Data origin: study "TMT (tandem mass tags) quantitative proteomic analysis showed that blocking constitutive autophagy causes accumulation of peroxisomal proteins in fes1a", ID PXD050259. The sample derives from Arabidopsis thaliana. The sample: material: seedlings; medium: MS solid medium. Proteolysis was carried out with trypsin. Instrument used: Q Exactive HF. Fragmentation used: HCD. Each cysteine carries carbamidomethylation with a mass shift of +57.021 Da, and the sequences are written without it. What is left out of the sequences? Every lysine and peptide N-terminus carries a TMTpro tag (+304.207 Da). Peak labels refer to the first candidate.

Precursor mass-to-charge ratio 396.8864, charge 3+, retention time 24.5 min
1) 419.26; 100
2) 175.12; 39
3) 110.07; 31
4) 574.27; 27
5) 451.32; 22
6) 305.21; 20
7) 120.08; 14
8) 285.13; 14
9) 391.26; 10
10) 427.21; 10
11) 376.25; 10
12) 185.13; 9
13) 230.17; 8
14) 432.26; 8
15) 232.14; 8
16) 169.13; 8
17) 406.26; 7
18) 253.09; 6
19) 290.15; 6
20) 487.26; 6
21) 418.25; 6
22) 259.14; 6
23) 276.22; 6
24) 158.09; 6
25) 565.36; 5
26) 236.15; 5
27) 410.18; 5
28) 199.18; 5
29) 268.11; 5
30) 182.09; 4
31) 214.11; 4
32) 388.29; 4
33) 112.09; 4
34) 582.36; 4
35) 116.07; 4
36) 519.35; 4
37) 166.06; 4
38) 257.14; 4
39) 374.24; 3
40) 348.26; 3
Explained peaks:
110.07	Imm-H
112.09	Imm-R-NH3
120.08	Imm-F
158.09	y1-NH3
175.12	y1
214.11	y3++
253.09	int. HD
257.14	int. FH-CO
285.13	int. FH
290.15	y2
305.21	cleaved tag
391.26	a1
410.18	y3-NH3
419.26	b1
427.21	y3
574.27	y4
Best match: NPVFHDR
Assignment confidence: 99%
Modified residues: only the fixed ones
Elemental formula: C47[13C]7H82N14[15N]2O14
Calculated monoisotopic mass: 1187.6372 Da
Precursor error: +0.1 ppm
Bond coverage: 5 of 6
Order taken from the database: P2-V3